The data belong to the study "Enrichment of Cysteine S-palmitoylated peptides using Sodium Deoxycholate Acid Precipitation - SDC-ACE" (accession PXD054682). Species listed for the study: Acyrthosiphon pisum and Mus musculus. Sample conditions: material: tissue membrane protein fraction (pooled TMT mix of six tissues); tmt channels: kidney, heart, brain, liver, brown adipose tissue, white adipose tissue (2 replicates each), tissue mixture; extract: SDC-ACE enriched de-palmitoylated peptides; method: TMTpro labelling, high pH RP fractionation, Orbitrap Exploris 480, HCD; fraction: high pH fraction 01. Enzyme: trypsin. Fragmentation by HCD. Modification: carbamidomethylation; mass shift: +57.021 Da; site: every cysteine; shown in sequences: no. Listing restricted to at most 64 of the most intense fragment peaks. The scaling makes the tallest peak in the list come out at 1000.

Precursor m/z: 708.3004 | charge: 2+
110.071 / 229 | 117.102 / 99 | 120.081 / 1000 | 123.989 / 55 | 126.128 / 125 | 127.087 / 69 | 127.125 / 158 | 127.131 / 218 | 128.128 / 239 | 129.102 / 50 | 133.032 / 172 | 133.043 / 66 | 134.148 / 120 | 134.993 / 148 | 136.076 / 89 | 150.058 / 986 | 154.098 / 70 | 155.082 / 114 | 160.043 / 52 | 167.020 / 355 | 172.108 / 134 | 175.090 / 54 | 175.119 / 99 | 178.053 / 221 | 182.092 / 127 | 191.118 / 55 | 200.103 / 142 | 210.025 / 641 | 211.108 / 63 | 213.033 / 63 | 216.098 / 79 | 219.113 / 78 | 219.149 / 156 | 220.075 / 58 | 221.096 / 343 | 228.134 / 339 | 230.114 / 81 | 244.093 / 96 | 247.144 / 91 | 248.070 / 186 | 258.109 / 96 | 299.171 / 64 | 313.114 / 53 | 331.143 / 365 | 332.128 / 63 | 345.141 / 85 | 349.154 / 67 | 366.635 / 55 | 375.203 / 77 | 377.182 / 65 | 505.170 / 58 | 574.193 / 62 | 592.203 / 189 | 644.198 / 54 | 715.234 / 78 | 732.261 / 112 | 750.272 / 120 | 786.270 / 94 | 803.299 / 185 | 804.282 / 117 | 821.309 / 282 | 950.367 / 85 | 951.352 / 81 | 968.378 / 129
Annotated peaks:
ion	m/z
y1	150.058
y2	221.096
y3	349.154
b2	248.070
b5	592.203
b7	750.272
b8	821.309
b9	968.378
y3-H2O	331.143
y3-NH3	332.128
b5-H2O	574.193
b7-H2O	732.261
b8-H2O	803.299
b8-NH3	804.282
b9-H2O	950.367
b9-NH3	951.352
a2	220.075
internal QA-CO	172.108
internal AF-CO	191.118
internal QA	200.103
internal TN	216.098
internal AF	219.113
internal FV-CO	219.149
internal VQ	228.134
internal SAA	230.114
internal NE	244.093
internal FV	247.144
internal VQA	299.171
internal TNE	345.141
internal FVQ	375.203
internal SAAF	377.182
internal CTNE	505.170
imm. F	120.081
imm. C(cam)	133.043
Candidate peptides:
1) SCTNESAAFVQAM, probability 0.99
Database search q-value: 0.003
Source protein: Carnitine O-palmitoyltransferase 1, muscle isoform (Cpt1b, Q924X2)
Organism: Mus musculus
Neutral mass: 1414.586 Da
Cleavage: one end was not made by the enzyme